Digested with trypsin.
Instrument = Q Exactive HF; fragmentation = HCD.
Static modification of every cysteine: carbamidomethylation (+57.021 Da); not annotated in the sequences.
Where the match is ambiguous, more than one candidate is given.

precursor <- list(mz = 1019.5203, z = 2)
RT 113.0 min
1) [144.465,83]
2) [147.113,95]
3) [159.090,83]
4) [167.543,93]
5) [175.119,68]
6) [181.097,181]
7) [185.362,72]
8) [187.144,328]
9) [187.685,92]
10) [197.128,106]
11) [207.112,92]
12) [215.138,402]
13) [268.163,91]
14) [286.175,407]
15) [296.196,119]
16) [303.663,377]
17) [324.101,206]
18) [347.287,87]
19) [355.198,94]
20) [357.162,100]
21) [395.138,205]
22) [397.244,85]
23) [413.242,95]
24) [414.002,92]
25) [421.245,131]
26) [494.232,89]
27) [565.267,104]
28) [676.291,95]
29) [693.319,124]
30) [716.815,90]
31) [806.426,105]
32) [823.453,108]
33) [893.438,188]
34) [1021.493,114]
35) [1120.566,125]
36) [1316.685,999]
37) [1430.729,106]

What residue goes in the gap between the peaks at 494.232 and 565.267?
Peak-to-peak difference 71.035; matches alanine (A), residue mass 71.037.

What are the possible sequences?
TLAYCIPVVQSLQAMESK (prob. 0.99)

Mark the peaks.
y1 at 147.113; a2 at 187.144; b2-H2O at 197.128; b2 at 215.138; b3-H2O at 268.163; b3 at 286.175; PVV internal at 296.196; YC internal at 324.101; AYC internal at 395.138; y4 at 494.232; y5 at 565.267; y6-NH3 at 676.291; y6 at 693.319; y8 at 893.438; y9 at 1021.493; y10 at 1120.566; y12 at 1316.685